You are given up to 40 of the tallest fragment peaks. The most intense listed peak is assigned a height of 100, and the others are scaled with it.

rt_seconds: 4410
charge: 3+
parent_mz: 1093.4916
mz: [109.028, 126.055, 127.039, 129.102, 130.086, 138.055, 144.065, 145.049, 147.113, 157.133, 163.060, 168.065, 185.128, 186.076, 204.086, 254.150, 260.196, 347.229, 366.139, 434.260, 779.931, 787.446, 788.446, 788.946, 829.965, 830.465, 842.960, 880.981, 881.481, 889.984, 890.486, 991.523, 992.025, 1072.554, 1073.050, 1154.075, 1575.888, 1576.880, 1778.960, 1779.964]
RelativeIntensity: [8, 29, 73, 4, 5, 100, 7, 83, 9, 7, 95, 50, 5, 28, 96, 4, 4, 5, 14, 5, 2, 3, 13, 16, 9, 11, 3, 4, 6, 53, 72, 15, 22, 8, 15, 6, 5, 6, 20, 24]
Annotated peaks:
* 138.055 = HexNAc fragment
* 204.086 = HexNAc
* 890.486 = Y1++ iso1
* 889.984 = Y1++
* 168.065 = HexNAc-2H2O
* 186.076 = HexNAc-H2O
* 1779.964 = Y1 iso1
* 992.025 = Y2++ iso1
* 1778.960 = Y1
* 788.946 = Y0++ iso1
* 1073.050 = Y3++ iso1
* 991.523 = Y2++
* 366.139 = HexHexNAc
* 788.446 = Y0++
* 147.113 = y1
* 1072.554 = Y3++
* 144.065 = HexNAc fragment
* 157.133 = a2
* 1576.880 = Y0 iso1
* 185.128 = b2
* 1575.888 = Y0
* 347.229 = y3
* 130.086 = y1-NH3
* 434.260 = y4
* 260.196 = y2
* 129.102 = y1-H2O
* 787.446 = b7
Ranking:
1. ALADFIRQN[Glycan:HexNAc2Hex8]LSSIK, strong
PTMs: an N-glycan of composition HexNAc2Hex8 on N9 | Chemical formula: C134H224N22O71 | Error: -2.0 ppm | Intensity explained: 65% | Cleavages seen: 6 of 13 | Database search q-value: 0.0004 | Observed mass: 3277.453 Da | Stretches of unproven order: A1-L2, A3-R7, Q8-L10

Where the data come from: The origin of the sample is Mus musculus. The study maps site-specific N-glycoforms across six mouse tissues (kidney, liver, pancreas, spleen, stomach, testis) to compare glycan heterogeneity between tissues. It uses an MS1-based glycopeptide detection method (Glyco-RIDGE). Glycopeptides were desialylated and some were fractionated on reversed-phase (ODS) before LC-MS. Experimental condition: material: pancreas. The proteins underwent trypsin digestion. MS used: LTQ Orbitrap Velos.